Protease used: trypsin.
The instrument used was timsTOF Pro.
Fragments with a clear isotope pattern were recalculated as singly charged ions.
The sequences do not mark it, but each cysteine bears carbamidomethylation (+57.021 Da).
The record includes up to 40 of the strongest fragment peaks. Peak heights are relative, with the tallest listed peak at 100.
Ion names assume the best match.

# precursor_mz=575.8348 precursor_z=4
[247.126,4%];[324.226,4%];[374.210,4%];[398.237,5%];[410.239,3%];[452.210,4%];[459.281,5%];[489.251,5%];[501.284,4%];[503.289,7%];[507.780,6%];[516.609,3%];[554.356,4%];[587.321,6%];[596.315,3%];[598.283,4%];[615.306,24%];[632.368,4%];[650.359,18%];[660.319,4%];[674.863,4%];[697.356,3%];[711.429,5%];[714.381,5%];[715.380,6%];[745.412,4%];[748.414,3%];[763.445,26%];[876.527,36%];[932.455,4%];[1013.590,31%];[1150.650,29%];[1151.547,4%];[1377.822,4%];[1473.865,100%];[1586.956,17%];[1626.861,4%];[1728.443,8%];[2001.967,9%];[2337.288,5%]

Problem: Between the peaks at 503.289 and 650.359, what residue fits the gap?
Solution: Gap 147.070: phenylalanine (F), residue mass 147.068.

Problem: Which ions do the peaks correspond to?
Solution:
ion	m/z
y4	503.289
y5 +F	650.359
y6 +L	763.445
y7 +L	876.527
y8 +H	1013.590
y9 +H	1150.650
y10^2 +I	632.368
y12 +PL	1473.865
y13 +L	1586.956
b6	615.306
b7 +V	714.381
b6-NH3	598.283
b7-NH3	697.356
internal-LPL	324.226
internal-PLIHHL	711.429

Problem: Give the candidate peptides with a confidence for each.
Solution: TTGLNQVLPLIHHLLFSLQR [99%]

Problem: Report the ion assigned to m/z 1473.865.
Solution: The signal at m/z 1473.865 is annotated y12: the last 12 residues (PLIHHLLFSLQR), charge 1+.

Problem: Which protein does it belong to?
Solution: Zinc finger BED domain-containing protein 6 (Zbed6, D2EAC2), residues 709 to 728.

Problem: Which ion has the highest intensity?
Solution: The ion at m/z 1473.865 is y12, corresponding to the last 12 residues (PLIHHLLFSLQR), charge 1+.